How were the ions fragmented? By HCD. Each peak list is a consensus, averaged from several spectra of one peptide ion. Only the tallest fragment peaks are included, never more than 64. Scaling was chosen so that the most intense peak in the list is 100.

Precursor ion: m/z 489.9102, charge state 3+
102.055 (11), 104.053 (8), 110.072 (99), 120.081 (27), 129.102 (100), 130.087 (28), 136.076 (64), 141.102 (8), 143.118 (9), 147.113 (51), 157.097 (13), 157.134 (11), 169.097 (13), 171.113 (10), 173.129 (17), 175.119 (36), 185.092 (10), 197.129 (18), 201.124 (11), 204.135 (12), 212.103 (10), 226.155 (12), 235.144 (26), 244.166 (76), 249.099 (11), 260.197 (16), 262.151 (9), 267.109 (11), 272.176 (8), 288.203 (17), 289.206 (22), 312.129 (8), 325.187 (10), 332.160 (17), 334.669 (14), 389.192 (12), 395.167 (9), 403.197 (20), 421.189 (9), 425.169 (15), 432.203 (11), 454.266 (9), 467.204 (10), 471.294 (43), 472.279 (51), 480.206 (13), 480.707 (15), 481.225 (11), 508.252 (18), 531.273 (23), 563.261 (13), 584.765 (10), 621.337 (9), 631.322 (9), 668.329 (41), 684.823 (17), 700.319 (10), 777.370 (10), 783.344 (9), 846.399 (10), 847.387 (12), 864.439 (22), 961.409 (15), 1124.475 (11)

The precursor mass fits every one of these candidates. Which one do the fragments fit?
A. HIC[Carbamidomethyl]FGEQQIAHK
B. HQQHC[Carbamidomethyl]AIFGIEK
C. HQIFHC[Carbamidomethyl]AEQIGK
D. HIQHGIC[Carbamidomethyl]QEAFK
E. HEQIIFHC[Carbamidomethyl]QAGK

Best fit: E

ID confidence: 99%
Identified fragments: 147.11 is y1, 204.14 is y2, 563.26 is y5, 700.32 is y6, 847.39 is y7, 267.11 is b2, 395.17 is b3, 508.25 is b4, 621.34 is b5, 129.10 is y1-18, 130.09 is y1-17, 249.10 is b2-18, 102.06 is immonium E, 110.07 is immonium H, 120.08 is immonium F